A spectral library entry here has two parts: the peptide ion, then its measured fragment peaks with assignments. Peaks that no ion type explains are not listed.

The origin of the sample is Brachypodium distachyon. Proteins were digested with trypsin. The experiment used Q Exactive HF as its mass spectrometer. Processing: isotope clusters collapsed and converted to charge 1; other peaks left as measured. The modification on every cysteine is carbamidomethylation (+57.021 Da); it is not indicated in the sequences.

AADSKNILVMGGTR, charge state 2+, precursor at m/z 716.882
1088.62;6 "y10+"
960.53;100 "y9+"
846.48;45 "y8+"
733.40;78 "y7+"
672.35;10 "y13-H2O++"
645.85;4 "y12++"
620.32;43 "y6+"
587.28;15 "b6+"
570.25;7 "b6-NH3+"
569.26;7 "b6-H2O+"
544.81;5 "y10++"
521.25;41 "y5+"
473.23;8 "b5+"
455.22;7 "b5-H2O+"
443.26;3 "int SKNI"
390.21;21 "y4+"
345.14;15 "b4+"
341.22;5 "int NIL"
330.17;4 "int SKN"
312.17;9 "int SKN-H2O"
258.11;14 "b3+"
228.13;3 "int NI"
216.13;25 "int SK"
203.07;5 "int DS"
198.12;5 "int SK-H2O"
175.12;15 "y1+"
143.08;14 "b2+"
115.09;8 "a2+"
Assignment confidence: 0.99